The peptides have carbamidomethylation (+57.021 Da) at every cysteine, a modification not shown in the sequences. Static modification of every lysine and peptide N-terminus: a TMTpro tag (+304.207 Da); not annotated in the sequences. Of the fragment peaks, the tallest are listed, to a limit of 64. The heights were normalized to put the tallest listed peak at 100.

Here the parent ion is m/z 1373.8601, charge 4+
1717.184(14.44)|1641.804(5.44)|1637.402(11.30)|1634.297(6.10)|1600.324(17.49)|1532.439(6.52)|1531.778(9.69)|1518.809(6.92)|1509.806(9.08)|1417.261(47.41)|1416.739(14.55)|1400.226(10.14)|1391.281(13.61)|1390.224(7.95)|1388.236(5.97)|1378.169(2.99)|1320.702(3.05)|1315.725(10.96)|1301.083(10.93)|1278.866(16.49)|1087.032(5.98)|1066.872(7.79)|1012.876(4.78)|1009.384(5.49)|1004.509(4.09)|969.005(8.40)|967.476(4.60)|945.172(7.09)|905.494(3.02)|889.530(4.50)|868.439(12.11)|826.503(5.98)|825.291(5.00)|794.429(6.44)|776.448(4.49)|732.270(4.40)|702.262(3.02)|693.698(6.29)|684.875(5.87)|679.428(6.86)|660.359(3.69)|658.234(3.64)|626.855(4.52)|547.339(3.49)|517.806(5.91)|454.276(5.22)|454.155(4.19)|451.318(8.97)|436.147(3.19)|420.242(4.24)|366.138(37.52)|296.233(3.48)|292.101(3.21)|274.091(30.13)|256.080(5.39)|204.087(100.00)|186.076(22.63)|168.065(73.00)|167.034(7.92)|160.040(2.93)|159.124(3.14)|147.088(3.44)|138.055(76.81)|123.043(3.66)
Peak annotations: 138.06 -> HexNAc fragment oxonium, 168.07 -> HexNAc-2H2O oxonium, 186.08 -> HexNAc-H2O oxonium, 204.09 -> HexNAc oxonium, 274.09 -> NeuAc-H2O oxonium, 292.10 -> NeuAc oxonium, 366.14 -> HexHexNAc oxonium, 451.32 -> y1, 547.34 -> b2, 660.36 -> b8^2, 679.43 -> y3, 826.50 -> y4, 905.49 -> y13^2, 945.17 -> Y1^3, 1012.88 -> Y2^3, 1066.87 -> Y3^3, 1315.73 -> Y0^2, 1416.74 -> b9-NH3, 1417.26 -> Y1^2, 1518.81 -> Y2^2
Sequences that fit:
1. ELHHLQEQN[Glycan:HexNAc5Hex6NeuAc3]VSNAFLDK as its M+1 isotope, fairly confident
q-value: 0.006; Measured neutral mass: 5491.411 Da (M+1 peak)

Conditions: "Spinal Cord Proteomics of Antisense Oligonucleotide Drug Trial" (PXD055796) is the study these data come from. The biological source of the sample is Homo sapiens. Experimental condition: run type: fraction series; material: spinal cord tissue; extract: high-pH reversed-phase peptide fraction; fraction: 60. Enzyme: trypsin. Mass spectrometer: Orbitrap Astral. Fragmentation method: HCD.